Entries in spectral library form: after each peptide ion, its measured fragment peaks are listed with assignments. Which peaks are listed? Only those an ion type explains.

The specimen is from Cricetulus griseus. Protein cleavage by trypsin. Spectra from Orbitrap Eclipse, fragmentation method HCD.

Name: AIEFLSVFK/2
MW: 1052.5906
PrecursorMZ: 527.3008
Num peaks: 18
120.080 125 imm. F
129.102 82 y1-H2O
130.086 24 y1-NH3
147.113 68 y1
157.133 999 a2
185.128 290 b2
215.141 25 internal IE-CO
243.134 24 internal IE
249.125 18 internal EF-CO
277.119 53 internal EF
294.180 150 y2
314.171 41 b3
393.250 40 y3
480.281 142 y4
593.365 115 y5
740.432 226 y6
851.470 70 y7-H2O
869.474 436 y7
Chance of being right: 99%